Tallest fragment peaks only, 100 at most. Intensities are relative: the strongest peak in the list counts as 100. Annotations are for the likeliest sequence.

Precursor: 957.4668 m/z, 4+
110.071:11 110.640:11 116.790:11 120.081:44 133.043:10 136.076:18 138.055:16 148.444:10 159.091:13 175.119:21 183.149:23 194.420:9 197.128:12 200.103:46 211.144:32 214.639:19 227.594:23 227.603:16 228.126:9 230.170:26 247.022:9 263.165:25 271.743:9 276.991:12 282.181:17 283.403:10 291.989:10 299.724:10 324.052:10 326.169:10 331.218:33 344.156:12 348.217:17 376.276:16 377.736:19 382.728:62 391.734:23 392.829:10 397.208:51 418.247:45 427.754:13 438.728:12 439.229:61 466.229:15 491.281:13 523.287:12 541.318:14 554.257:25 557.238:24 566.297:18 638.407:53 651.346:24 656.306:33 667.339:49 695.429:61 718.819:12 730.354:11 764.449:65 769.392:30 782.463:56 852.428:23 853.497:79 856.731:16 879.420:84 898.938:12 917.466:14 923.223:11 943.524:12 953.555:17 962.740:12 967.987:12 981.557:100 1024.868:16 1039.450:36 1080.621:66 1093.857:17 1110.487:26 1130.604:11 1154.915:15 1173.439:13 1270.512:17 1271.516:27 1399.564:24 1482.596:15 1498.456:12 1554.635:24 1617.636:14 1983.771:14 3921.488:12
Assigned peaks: b8 = 981.56 | y7 = 879.42 | b7 = 853.50 | b9 = 1080.62 | b6-H2O = 764.45 | b5 = 695.43 | y3 = 439.23 | b6 = 782.46 | b4 = 638.41 | internal PLAD = 397.21 | y5 = 667.34 | internal AQ = 200.10 | F immonium = 120.08 | y8 = 1039.45 | internal PLADC[Carbamidomethyl]V = 656.31 | b1 = 331.22 | internal PL = 211.14 | y9 = 1110.49 | whole tag = 230.17 | y4 = 554.26 | internal PLADC[Carbamidomethyl] = 557.24 | y11 = 1399.56 | internal PL-CO = 183.15 | y1 = 175.12 | Y immonium = 136.08 | y10 = 1270.51 | a8 = 953.56 | internal PLA = 282.18 | y12-CH4SO = 1482.60 | y13 = 1617.64 | internal VP = 197.13 | internal PPLGSA = 523.29 | internal GSAQ = 344.16 | C(cam) immonium = 133.04 | internal PDI = 326.17
Rank 1: [TMT6plex]-TPPLGSAQVPLADC[Carbamidomethyl]VLTFLAM[Oxidation]EC[Carbamidomethyl]AC[Carbamidomethyl]PDIDTYR
Confidence: 99%
Modified residues: a TMT 6/10/11-plex tag on the N-terminus, carbamidomethylation on C14, oxidation on M21, carbamidomethylation on C23 and carbamidomethylation on C25 | Formula: C163[13C]4H265N40[15N]O53S4 | Calculated mass: 3825.8289 Da | Mass error: +2.4 ppm | Explained intensity: 59% | Bonds covered: 17 of 31 | Source protein: Indolethylamine N-methyltransferase (Inmt, P40936) | Location: 147-178 | Species: Mus musculus | Observed mass: 3825.838 Da

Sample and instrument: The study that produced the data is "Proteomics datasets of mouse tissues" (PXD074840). Sample from Mus musculus. Experimental condition: strain: C57BL/6N; sex: male and female mixed in TMT set. Proteins were cut into peptides with trypsin. Measured on Orbitrap Exploris 240 (HCD).